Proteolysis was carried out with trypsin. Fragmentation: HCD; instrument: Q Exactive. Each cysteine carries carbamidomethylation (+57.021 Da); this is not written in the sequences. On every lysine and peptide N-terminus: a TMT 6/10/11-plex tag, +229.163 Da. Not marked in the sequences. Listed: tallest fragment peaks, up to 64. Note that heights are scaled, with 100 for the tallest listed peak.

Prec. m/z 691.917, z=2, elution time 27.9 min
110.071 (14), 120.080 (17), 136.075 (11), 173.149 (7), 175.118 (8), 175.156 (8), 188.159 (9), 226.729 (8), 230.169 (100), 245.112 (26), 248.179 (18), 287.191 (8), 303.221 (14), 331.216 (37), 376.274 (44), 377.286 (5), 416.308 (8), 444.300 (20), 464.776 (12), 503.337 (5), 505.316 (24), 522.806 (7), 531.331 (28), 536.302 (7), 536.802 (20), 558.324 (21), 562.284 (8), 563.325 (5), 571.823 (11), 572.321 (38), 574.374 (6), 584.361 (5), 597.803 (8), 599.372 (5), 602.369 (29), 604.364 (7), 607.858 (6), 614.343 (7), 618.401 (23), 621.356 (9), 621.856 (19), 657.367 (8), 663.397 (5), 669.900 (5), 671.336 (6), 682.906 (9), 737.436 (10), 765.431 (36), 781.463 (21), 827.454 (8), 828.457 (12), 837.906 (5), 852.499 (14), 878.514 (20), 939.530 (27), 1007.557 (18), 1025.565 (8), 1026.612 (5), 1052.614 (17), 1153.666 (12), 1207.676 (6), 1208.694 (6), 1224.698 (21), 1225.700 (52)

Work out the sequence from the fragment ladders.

From precursor m/z 691.917 and charge 2+, the neutral mass comes to 1381.819 Da.

The y series is read from the C-terminus and starts from water plus a proton (19.018):
y1 376.274: +357.256 = K(+229.16)
y2 505.316: +129.042 = E
y3 618.401: +113.085 = L/I
y4 781.463: +163.062 = Y
y5 852.499: +71.036 = A
y6 939.530: +87.031 = S
y7 1052.614: +113.084 = L/I
Delta (MH+ - last y): 330.21 = T with the terminal +229.16

The b series goes from the N-terminus, and its starting value is a proton (1.007):
b1 331.216: +330.209 = T with the terminal +229.16
b2 444.300: +113.084 = L/I
b3 531.331: +87.031 = S
b4 602.369: +71.038 = A
b5 765.431: +163.062 = Y
b6 878.514: +113.083 = L/I
b7 1007.557: +129.043 = E
MH+ less water exceeds the last b ion by 357.26, corresponding to K(+229.16)

The spectrum is assigned to TLSAYLEK, calculated mass 1381.822 Da. These steps cannot tell L from I.

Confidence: 0.99
Fragment ions: 136.08 (Y immonium); 230.17 (tag ion); 303.22 (a1); 331.22 (b1); 376.27 (y1); 416.31 (a2); 444.30 (b2); 503.34 (a3); 505.32 (y2); 531.33 (b3); 574.37 (a4); 584.36 (b4-H2O); 602.37 (b4); 618.40 (y3); 682.91 (prec-H2O^2); 737.44 (a5); 765.43 (b5); 781.46 (y4); 852.50 (y5); 878.51 (b6); 939.53 (y6); 1007.56 (b7); 1052.61 (y7)